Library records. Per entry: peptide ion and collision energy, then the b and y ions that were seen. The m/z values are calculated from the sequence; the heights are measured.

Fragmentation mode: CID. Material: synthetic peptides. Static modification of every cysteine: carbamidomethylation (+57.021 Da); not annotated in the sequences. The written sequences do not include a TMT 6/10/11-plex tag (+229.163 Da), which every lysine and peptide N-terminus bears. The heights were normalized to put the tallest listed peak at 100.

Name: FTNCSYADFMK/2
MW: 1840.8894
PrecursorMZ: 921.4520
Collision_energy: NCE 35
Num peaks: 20
376.276 23 y1
377.239 17 b1
478.286 6 b2
507.316 11 y2
592.329 8 b3
654.385 100 y3
752.360 10 b4
769.412 15 y4
839.392 11 b5
840.449 22 y5
1002.455 13 b6
1003.512 19 y6
1073.492 15 b7
1090.544 15 y7
1188.519 81 b8
1250.575 9 y8
1335.588 8 b9
1364.618 8 y9
1465.665 13 y10
1466.628 21 b10

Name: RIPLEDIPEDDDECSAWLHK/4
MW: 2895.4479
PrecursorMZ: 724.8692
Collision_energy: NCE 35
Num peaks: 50
257.171 17 y2^2
313.713 6 y3^2
355.250 3 b4^2
376.276 48 y1
377.537 8 y7^3
386.271 5 b1
406.753 8 y4^2
420.552 11 y8^3
442.271 5 y5^2
458.894 2 y9^3
485.787 5 y6^2
499.355 3 b2
513.335 100 y2
533.827 57 b7^2
565.803 8 y7^2
578.593 3 y12^3
582.353 6 b8^2
610.944 20 y13^3
626.419 43 y3
630.324 15 y8^2
646.874 22 b9^2
648.638 3 y14^3
686.981 8 y15^3
687.837 23 y9^2
709.492 18 b4
729.995 2 y16^3
745.351 11 y10^2
761.901 25 b11^2
767.690 3 y17^3
802.864 15 y11^2
812.498 23 y4
819.415 60 b12^2
837.735 3 y19^3
838.535 3 b5
841.067 3 b19^3
867.386 6 y12^2
883.535 25 y5
915.912 75 y13^2
953.562 17 b6
963.951 9 b14^2
970.567 6 y6
972.454 52 y14^2
1007.467 17 b15^2
1029.967 6 y15^2
1042.986 94 b16^2
1066.646 17 b7
1130.598 2 y7
1136.026 37 b17^2
1192.568 20 b18^2
1292.741 5 b9

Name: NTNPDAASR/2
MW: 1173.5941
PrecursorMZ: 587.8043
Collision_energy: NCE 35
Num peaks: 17
175.119 5 y1
262.151 1 y2
333.188 1 y3
344.213 7 b1
404.225 87 y4
416.201 3 y8^2
445.261 6 b2
519.252 2 y5
559.304 27 b3
616.305 9 y6
656.357 4 b4
730.348 6 y7
771.383 100 b5
831.396 8 y8
842.421 8 b6
913.458 10 b7
1000.490 10 b8

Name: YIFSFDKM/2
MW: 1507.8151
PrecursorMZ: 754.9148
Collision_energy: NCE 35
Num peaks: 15
393.234 38 b1
428.725 1 y5^2
506.318 36 b2
507.316 100 y2
558.802 2 y7^2
622.343 15 y3
653.386 30 b3
680.389 38 b7^2
740.418 12 b4
769.412 10 y4
856.444 28 y5
887.486 4 b5
1002.513 96 b6
1003.512 87 y6
1116.596 30 y7

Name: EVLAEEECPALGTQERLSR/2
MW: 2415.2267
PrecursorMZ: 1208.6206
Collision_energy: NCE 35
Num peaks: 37
359.213 9 b1
375.235 3 y3
458.281 21 b2
531.336 8 y4
571.365 26 b3
614.344 3 y11^2
642.402 23 b4
660.379 1 y5
694.359 5 y12^2
758.880 3 y13^2
771.445 38 b5
823.402 3 y14^2
887.923 4 y15^2
889.485 2 y7
900.488 35 b6
923.442 6 y16^2
946.506 5 y8
979.984 6 y17^2
1021.507 8 b16^2
1029.530 100 b7
1059.591 3 y9
1078.049 2 b17^2
1121.565 30 b18^2
1130.628 54 y10
1189.561 16 b8
1227.680 5 y11
1286.614 2 b9
1357.651 9 b10
1387.711 16 y12
1470.735 8 b11
1516.754 8 y13
1527.756 2 b12
1628.804 6 b13
1645.796 8 y14
1756.862 1 b14
1774.839 1 y15
1885.905 3 b15